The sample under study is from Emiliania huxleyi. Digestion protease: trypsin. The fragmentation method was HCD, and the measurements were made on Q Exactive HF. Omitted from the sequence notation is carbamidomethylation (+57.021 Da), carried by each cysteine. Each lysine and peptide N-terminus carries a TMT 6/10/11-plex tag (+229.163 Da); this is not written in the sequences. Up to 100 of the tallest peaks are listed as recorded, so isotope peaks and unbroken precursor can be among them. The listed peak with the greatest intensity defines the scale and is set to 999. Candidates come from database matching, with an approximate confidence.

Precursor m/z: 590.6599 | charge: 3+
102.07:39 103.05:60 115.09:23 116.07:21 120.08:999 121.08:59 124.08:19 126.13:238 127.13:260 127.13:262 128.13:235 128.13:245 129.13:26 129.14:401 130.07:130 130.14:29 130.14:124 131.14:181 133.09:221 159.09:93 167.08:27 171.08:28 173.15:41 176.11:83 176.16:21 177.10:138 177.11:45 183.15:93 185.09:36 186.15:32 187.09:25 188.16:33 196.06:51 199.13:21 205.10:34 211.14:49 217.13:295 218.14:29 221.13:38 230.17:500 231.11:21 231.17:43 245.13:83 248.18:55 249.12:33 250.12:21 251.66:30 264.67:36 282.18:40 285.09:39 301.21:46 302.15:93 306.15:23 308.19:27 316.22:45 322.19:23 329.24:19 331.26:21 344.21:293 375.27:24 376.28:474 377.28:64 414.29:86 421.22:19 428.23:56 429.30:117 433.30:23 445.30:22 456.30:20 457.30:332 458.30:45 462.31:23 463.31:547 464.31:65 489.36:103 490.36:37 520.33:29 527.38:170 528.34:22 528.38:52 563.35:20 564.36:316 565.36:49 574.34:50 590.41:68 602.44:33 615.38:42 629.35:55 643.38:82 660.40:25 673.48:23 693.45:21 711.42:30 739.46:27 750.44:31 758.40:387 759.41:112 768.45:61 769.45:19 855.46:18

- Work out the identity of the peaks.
  376.28: y1, 463.31: y2, 564.36: y3, 711.42: y4, 768.45: y5, 344.21: b1, 457.30: b2, 643.38: b3, 758.40: b4, 855.46: b5, 445.30: y2-H2O, 750.44: y5-H2O, 316.22: a1, 429.30: a2, 615.38: a3, 177.10: int(FG-CO), 205.10: int(FG), 217.13: int(PF-CO), 221.13: int(FT-CO), 231.11: int(FT-H2O), 245.13: int(PF), 249.12: int(FT), 302.15: int(PFG), 306.15: int(GFT), 120.08: immonium F, 159.09: immonium W, 230.17: cleaved tag, 126.13: reporter, 127.13: reporter, 127.13: reporter, 128.13: reporter, 128.13: reporter, 129.13: reporter, 129.14: reporter, 130.14: reporter, 130.14: reporter, 131.14: reporter, 121.08: immonium F isotope, 218.14: int(PF-CO) isotope, 231.17: cleaved tag isotope, 377.28: y1 isotope, 458.30: b2 isotope, 464.31: y2 isotope, 565.36: y3 isotope, 759.41: b4 isotope, 769.45: y5 isotope

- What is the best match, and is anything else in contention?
  NLWDPFGFTSK [99%]

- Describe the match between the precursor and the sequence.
  Expected m/z 590.6591; deviation +1.4 ppm.

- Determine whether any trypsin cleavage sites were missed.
  It has none.

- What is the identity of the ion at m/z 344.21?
  m/z 344.21 represents b1, namely the first residue (N), charge 1+.